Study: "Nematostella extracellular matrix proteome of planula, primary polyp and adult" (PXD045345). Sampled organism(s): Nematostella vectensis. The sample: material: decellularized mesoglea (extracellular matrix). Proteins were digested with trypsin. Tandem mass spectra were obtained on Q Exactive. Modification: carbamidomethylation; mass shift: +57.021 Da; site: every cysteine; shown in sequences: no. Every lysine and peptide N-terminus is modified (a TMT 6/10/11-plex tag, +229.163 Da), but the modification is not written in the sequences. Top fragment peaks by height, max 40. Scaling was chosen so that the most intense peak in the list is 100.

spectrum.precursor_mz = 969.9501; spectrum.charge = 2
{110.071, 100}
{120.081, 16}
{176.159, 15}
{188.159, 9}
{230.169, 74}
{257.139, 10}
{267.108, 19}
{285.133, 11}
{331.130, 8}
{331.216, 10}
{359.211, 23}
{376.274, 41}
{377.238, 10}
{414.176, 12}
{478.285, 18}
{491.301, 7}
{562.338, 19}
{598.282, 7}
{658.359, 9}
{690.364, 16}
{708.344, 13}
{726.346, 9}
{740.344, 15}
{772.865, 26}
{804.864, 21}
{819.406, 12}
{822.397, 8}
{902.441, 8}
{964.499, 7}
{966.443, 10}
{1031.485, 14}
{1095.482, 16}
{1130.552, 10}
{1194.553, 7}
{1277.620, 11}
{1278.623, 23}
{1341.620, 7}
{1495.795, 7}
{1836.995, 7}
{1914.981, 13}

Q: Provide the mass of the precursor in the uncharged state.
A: The m/z less the proton mass (1.00728), all multiplied by 2, is 1937.886 Da.

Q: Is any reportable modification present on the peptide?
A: Yes. Modification(s): oxidation on M6.

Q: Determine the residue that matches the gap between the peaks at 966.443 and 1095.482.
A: Here the gap is 129.039, a match for glutamate (E) with its residue mass of 129.043.

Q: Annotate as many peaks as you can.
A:
  598.282 y5
  377.238 b1
  478.285 b2
  690.364 b4
  819.406 b5
  966.443 b6
  1095.482 b7
  1194.553 b8
  1341.620 b9
  902.441 b6-CH4SO
  1031.485 b7-CH4SO
  1130.552 b8-CH4SO
  1277.620 b9-CH4SO
  414.176 FHE internal
  110.071 Imm-H
  120.081 Imm-F
  230.169 tag ion

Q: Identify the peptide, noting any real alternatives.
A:
* FTPDEM(ox)EVFHEVVD	almost certain